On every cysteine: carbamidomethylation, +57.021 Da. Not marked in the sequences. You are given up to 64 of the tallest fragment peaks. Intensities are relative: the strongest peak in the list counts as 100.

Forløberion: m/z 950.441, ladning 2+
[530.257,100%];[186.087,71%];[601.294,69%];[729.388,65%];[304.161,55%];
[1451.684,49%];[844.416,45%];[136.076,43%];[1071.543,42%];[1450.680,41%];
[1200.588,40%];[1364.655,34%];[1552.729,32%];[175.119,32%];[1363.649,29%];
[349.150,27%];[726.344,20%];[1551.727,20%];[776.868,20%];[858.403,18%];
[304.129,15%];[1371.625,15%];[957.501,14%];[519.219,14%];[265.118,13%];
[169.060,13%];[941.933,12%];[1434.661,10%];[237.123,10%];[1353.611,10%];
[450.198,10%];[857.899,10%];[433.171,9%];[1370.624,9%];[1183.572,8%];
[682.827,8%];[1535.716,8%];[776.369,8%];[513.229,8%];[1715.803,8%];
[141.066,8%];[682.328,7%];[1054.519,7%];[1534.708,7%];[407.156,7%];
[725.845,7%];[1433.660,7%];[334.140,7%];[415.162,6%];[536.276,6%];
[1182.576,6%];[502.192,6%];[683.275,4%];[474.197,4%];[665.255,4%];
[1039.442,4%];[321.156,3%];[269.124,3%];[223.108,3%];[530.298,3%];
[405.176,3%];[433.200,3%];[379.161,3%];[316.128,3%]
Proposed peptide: ANYTSYENIDKAPEER - near certain
Modifications: none
Molecular formula: C81H122N22O31
Intensity explained: 88%
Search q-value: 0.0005
Precursor neutral mass: 1898.867 Da
Ion assignments:
  175.119 y1
  304.161 y2
  433.200 y3
  530.257 y4
  601.294 y5
  729.388 y6
  844.416 y7
  957.501 y8
  1071.543 y9
  536.276 y9++
  1200.588 y10
  1363.649 y11
  682.328 y11++
  1450.680 y12
  725.845 y12++
  1551.727 y13
  776.369 y13++
  857.899 y14++
  186.087 b2
  349.150 b3
  450.198 b4
  1370.624 b12
  513.229 y4-NH3
  1054.519 y9-NH3
  1182.576 y10-H2O
  1433.660 y12-NH3
  1534.708 y13-NH3
  169.060 b2-NH3
  433.171 b4-NH3
  519.219 b5-H2O
  1039.442 b9-NH3
  321.156 a3
  941.933 precursor-NH3++
  237.123 int(YT-CO)
  265.118 int(YT)
  379.161 int(NYT)
  407.156 int(YEN)
  136.076 immonium Y
  682.827 y11++ isotope
  858.403 y14++ isotope
  1183.572 y10-H2O isotope
  1364.655 y11 isotope
  1434.661 y12-NH3 isotope
  1451.684 y12 isotope
  1535.716 y13-NH3 isotope
  1552.729 y13 isotope

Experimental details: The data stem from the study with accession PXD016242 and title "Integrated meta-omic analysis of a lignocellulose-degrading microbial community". The sample: organism: SEM1b microbial consortium (Ruminiclostridium thermocellum, Coprothermobacter proteolyticus, Methanothermobacter thermautotrophicus and others); material: cells from culture; medium: spruce cellulose medium; time: 13 h. The digesting enzyme was trypsin. Spectra were acquired by HCD fragmentation; the instrument was Q Exactive.